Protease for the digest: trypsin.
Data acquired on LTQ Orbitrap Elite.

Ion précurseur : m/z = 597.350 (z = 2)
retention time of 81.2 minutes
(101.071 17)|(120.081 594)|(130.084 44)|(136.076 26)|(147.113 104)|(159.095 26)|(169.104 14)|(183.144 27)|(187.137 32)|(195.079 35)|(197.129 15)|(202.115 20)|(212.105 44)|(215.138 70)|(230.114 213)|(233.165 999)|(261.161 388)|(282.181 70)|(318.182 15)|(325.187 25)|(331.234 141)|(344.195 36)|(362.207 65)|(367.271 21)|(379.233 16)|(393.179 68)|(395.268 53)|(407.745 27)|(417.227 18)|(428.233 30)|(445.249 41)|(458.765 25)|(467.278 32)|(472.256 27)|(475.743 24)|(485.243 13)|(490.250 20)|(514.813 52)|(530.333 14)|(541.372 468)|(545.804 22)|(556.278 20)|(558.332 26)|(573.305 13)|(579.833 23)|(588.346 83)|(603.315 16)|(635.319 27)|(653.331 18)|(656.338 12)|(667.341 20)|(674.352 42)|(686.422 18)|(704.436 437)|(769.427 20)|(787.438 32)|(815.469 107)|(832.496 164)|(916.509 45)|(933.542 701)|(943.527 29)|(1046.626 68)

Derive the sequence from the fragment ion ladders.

Neutral precursor mass: 1192.685 Da, from m/z 597.350 at charge 2+.

y ions read from the C-terminal end; the starting point is water plus a proton (19.018):
y1 147.113: +128.095 = K
y3 331.234: +184.121 = tentatively A + L/I, order unknown
y5 541.372: +210.138 = tentatively L/I + P, order unknown
y6 704.436: +163.064 = Y
y7 832.496: +128.060 = Q
y8 933.542: +101.046 = T
y9 1046.626: +113.084 = L/I
Taking the last y ion from MH+ leaves 147.07 = F

Stepping through the b ions from the N-terminus, beginning from a proton (1.007):
b2 261.161: +260.154 = tentatively F + L/I, order unknown
b3 362.207: +101.046 = T
b5 653.331: +291.124 = tentatively Q + Y, order unknown

Reading, N- to C-terminus: FLTQY[gap 210.138][gap 184.121]K (unresolved stretches are given as masses). I and L are not distinguished.

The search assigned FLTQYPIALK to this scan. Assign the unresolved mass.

The gap of 210.138 is PI, calculated 210.137.
The gap of 184.121 is AL, calculated 184.121.
Peptide mass: 1192.686 Da (calculated).

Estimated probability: 99%
Identified fragments: imm. Q 101.07, imm. F 120.08, y1-17 130.08, imm. Y 136.08, y1 147.11, int. LT-18 197.13, int. TQ-18 212.11, int. LT 215.14, int. TQ 230.11, a2 233.17, b2 261.16, int. PIA 282.18, y3 331.23, b3-18 344.20, b3 362.21, int. TQY 393.18, int. PIAL 395.27, y8-17(2+) 458.77, y8(2+) 467.28, b4-18 472.26, y9-18(2+) 514.81, y5 541.37, p-18(2+) 588.35, b5-18 635.32, b5 653.33, y6 704.44, y7-17 815.47, y7 832.50, y8 933.54, y9 1046.63